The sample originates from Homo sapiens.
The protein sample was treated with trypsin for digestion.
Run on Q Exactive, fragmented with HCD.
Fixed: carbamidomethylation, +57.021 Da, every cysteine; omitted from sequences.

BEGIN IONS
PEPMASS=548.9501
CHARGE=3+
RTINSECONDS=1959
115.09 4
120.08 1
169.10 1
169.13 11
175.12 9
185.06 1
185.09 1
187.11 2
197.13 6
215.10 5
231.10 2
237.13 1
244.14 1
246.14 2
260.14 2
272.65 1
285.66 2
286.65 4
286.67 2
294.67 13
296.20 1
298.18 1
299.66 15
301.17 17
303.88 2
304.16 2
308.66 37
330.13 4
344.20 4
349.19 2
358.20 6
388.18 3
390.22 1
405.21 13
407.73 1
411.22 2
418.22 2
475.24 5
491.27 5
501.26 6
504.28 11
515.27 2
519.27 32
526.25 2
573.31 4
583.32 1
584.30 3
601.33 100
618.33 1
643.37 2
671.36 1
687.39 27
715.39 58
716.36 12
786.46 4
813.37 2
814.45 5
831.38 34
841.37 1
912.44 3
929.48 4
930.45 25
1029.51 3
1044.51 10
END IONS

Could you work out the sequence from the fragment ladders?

From precursor m/z 548.9501 and charge 3+, the neutral mass comes to 1643.828 Da.

Stepping through the y ions from the C-terminus, beginning from water plus a proton (19.018):
y1 175.12: +156.10 = R
y2 304.16: +129.04 = E
y3 405.21: +101.05 = T
y4 504.28: +99.07 = V
y5 601.33: +97.05 = P
y6 716.36: +115.03 = D
y7 831.38: +115.02 = D
y8 930.45: +99.07 = V
y9 1029.51: +99.06 = V
From: last y ion; to: whole peptide (MH+); difference: 615.33 = residues left unassigned

b series | from N-terminus | start H+ (1.007):
b? 418.22: +417.21 = residues left unassigned
b? 519.27: +101.05 = T
b? 715.39: +196.12 = a gap that could be P + V
b? 814.45: +99.06 = V
b? 929.48: +115.03 = D
b? 1044.51: +115.03 = D

Across the two ladders, b 519.27 to the complement of y 1029.51: 97.06 = P

Result: <gap 417.21>TPVVDDPVTER, incomplete where a mass is shown.

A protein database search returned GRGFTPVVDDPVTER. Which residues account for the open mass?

- GRGF: calculated 417.212, observed 417.21
Whole peptide: calculated 1643.827 Da, measured 1643.828.

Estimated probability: 0.99
Labelled peaks: 601.33 = y5, 715.39 = b7, 308.66 = b6++, 831.38 = y7, 519.27 = b5, 687.39 = a7, 930.45 = y8, 301.17 = y5++, 299.66 = b6-H2O++, 405.21 = y3, 716.36 = y6, 169.13 = PV-CO internal, 504.28 = y4, 1044.51 = b10, 175.12 = y1, 358.20 = b7++, 197.13 = PV internal, 501.26 = b5-H2O, 814.45 = b8, 491.27 = a5, 215.10 = VD internal, 330.13 = VDD internal, 786.46 = a8, 929.48 = b9, 388.18 = y3-NH3, 584.30 = y5-NH3, 1029.51 = y9, 187.11 = VD-CO internal, 526.25 = PVVDD internal, 411.22 = PVVD internal, 349.19 = b7-H2O++, 813.37 = y7-H2O, 304.16 = y2, 260.14 = b5++, 418.22 = b4, 231.10 = TE internal, 120.08 = imm F, 407.73 = b8++, 583.32 = y5-H2O, 298.18 = TPV internal, 390.22 = a4, 296.20 = PVV internal